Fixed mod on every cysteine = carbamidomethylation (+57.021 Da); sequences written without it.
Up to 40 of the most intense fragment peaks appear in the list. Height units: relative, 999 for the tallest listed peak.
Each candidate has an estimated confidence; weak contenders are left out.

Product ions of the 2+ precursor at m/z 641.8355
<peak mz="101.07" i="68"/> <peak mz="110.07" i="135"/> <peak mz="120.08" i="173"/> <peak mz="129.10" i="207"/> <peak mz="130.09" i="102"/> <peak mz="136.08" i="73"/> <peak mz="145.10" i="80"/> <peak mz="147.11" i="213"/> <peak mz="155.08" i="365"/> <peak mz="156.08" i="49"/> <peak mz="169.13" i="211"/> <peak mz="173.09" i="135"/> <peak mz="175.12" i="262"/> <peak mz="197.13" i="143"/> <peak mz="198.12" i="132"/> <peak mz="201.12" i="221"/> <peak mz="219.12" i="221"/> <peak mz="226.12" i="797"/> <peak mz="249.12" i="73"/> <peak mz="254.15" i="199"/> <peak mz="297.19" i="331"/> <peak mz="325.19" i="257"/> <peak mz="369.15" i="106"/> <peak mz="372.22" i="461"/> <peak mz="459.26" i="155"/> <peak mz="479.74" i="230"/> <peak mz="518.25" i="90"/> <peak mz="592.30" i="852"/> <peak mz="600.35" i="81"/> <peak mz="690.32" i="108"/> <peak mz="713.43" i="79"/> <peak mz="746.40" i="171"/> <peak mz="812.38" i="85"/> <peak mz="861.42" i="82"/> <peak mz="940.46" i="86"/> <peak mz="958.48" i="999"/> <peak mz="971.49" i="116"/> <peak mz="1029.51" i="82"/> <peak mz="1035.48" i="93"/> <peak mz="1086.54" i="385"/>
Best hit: VPGAPDSSLSPQK (secure, 99%)
Elemental formula: C55H91N15O20
Calculated monoisotopic mass: 1281.6565 Da
Precursor error: -0.0 ppm
Bonds covered: 9 of 12
Protein's organism: Mus musculus
Neutral mass: 1281.656 Da
Fragment assignments:
  147.11 y(1)+ +K
  372.22 y(3)+ +PQ
  459.26 y(4)+ +S
  746.40 y(7)+ +SSL
  861.42 y(8)+ +D
  958.48 y(9)+ +P
  479.74 y(9)++
  1029.51 y(10)+ +A
  1086.54 y(11)+ +G
  592.30 y(12)++ +P
  197.13 b(2)+ +VP
  254.15 b(3)+ +G
  325.19 b(4)+ +A
  129.10 y(1)-H2O+
  130.09 y(1)-NH3+
  169.13 a(2)+
  297.19 a(4)+
  155.08 internal PG
  198.12 internal PQ-CO
  201.12 internal SL
  226.12 internal PQ
  101.07 Q immonium

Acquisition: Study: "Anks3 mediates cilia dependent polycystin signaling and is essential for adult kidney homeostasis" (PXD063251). Taxon: Mus musculus. The study asks how Anks3 mediates cilia-dependent polycystin signaling in the kidney. Anks3 was immunoprecipitated from primary kidney cell cultures of an inducible Pkd1 conditional mouse line, with (Pkd1 knockout) or without (wild type) in vitro doxycycline induction, three mice each. The Anks3 interactors and phosphorylation changes were compared by label-free proteomics. The sample: strain: Pkd1 flox/flox; Pax8rtTA; TetOCre; material: primary kidney cell culture; extract: anti-Anks3 immunoprecipitate, 75 kDa gel band. Enzymatic digestion was performed using trypsin. Instrument of acquisition: Q Exactive Plus.